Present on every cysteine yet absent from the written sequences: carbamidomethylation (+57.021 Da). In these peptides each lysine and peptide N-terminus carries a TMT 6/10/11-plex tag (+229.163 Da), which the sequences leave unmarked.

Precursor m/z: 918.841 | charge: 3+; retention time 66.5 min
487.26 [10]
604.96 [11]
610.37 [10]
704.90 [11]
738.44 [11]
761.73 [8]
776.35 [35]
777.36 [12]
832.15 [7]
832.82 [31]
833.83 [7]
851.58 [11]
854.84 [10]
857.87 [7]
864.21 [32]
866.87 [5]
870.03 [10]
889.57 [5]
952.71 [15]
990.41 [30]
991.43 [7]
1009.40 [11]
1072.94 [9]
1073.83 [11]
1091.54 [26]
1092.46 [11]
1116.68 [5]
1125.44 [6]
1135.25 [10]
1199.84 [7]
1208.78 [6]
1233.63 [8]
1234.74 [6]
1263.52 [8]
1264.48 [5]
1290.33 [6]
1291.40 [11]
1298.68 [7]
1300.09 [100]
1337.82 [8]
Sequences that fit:
- GAESSDLSDAALAEKLQSKF: almost certain, 99%
Elemental formula: C112[13C]12H203N26[15N]3O40 | Calculated mass: 2753.5056 Da | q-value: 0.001 | Measured neutral mass: 2753.501 Da
Assignments:
ion	m/z
b(6)	776.35
b(19)+++	864.21
y(11)++	832.82
y(14)++	990.41
b(9)	1091.54
b(15)++	952.71
b(6) iso1	777.36
b(9) iso1	1092.46
y(6)++	604.96
y(5)	851.58
b(16)++	1009.40
y(4)	738.44
y(8)++	704.90
b(3)	487.26
y(3)	610.37
b(17)++	1072.94
y(9)++	761.73
b(11)	1233.63
y(7)	1337.82
y(6)	1208.78
b(18)++	1116.68
b(7)	889.57

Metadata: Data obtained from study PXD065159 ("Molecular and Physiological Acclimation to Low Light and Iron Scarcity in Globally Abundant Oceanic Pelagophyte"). Sample organism: Pelagomonas calceolata. Recorded for this sample: strain: CCMP1756; material: cells; medium: Aquil synthetic seawater; mixed conditions: iron replete, deplete and resupply at high and low light, day and night, plus pooled reference; fraction: 10. Enzyme used for proteolysis: trypsin. Instrument and fragmentation method: LTQ Orbitrap Velos, CID. Fragment tolerance: 0.5 m/z.